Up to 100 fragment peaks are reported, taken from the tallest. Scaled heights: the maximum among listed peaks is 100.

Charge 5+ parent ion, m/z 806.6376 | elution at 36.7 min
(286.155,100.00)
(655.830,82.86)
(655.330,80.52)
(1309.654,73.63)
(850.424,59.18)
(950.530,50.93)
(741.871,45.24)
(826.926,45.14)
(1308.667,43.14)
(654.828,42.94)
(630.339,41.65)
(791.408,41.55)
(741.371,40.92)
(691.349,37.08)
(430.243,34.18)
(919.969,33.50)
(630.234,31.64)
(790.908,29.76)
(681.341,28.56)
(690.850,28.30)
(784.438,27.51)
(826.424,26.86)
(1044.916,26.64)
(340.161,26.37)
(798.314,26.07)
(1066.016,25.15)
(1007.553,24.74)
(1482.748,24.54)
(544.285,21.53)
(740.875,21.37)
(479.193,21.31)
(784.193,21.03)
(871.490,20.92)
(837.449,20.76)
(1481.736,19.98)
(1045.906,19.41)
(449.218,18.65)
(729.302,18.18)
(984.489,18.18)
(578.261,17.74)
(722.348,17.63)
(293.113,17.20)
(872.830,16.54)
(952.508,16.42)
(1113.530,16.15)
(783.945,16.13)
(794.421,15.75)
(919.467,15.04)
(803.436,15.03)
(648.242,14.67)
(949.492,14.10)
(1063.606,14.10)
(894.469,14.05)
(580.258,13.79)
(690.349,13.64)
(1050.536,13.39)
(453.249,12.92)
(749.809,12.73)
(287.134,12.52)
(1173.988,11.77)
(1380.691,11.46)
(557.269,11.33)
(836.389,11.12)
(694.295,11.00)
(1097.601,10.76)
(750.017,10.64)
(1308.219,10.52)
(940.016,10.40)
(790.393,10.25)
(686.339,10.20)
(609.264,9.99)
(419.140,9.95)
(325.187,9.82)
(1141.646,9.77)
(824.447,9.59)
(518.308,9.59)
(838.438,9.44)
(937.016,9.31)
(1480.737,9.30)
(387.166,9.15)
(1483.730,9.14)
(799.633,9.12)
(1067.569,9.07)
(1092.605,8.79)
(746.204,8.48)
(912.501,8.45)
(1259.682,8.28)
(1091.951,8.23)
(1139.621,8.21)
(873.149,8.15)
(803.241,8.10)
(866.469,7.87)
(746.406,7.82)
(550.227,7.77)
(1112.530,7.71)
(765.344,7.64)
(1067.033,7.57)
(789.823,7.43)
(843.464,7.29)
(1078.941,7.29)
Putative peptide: QASPQNLGTPGLLHPQTSPLLHSLVGQH[Carbamidomethyl]ILSVQQFTK (less likely, 25%); or QASPQNLGTPGLLHPQTSPLLH[Carbamidomethyl]SLVGQHILSVQQFTK (less likely, 5%)
Annotation (first sequence):
b3: 287.134
b6-NH3: 609.264
b7-NH3: 722.348
precursor-NH3^5+: 803.241
precursor-NH3^5+ isotope: 803.436
y7: 837.449
y15^2+: 871.490
y16^2+: 940.016
y8: 950.530
y28^3+: 1044.916
y9: 1063.606
b21-NH3^2+: 1067.569
y19-H2O^2+: 1092.605
y30^3+: 1097.601
y22^2+: 1259.682
y23^2+: 1308.219

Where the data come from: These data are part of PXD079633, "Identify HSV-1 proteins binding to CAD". Source species: Homo sapiens. Sample details: strain: HEK293T; material: cell lysate; genotype: overexpression of Flag-tagged CAD; treatment: HSV-1 infection. The proteins had been digested by trypsin. Instrument: Q Exactive; fragmentation: HCD.